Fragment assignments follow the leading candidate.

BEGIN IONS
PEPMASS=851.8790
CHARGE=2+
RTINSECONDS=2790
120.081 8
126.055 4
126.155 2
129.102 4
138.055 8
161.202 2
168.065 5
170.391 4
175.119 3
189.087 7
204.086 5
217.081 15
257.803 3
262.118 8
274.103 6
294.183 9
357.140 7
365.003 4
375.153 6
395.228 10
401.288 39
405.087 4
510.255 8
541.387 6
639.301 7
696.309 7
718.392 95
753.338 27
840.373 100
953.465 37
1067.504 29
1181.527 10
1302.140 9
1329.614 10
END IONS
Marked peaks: y2 +FK 294.18, y3 +T 395.23, y4 +D 510.26, y5 +E 639.30, y6 +G 696.31, y7 +G 753.34, y8 +S 840.37, y9 +I 953.47, y10 +N 1067.50, y11 +N 1181.53, b2 +SE 217.08, b3 +G 274.10, b4 +T 375.15, y1-H2O 129.10, b4-H2O 357.14, a2 189.09, int. FN 262.12, immonium F 120.08
Leading candidate: SEGTFNNISGGEDTFK
Certainty: confident
PTMs: none
Elemental formula: C72H107N19O29
Monoisotopic mass: 1701.7482 Da
Precursor mass error: -2.8 ppm
Intensity explained: 60%
Bonds covered: 13 of 15
Protein match: Sel1 repeat-containing protein, putative (PF3D7_0204100, Q9TY98)
Measured neutral mass: 1701.743 Da

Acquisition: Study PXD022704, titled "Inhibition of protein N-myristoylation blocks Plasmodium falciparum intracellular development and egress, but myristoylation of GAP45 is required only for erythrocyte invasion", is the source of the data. The sample was obtained from Plasmodium falciparum 3D7. The study tests how inhibiting N-myristoyltransferase with IMP-1002 during schizogony affects protein myristoylation in synchronized blood-stage Plasmodium falciparum. Parasites were metabolically labelled with the myristic acid analogue YnMyr for 11 hours (34 to 45 hours post-invasion) in the presence of IMP-1002 or DMSO. Labelled proteins were click-tagged, enriched on neutravidin and quantified label-free, with 3 biological replicates each injected 3 times. Sample conditions: strain: 3D7; material: schizont-stage parasites (saponin-lysed infected erythrocytes); treatment: vehicle (DMSO); time: 11 hours labelling, 34 to 45 hours post-invasion; medium: RPMI 1640 with Albumax II; extract: YnMyr-labelled proteins, neutravidin enriched. Cleaved with trypsin. Measurements were performed with Q Exactive as the instrument.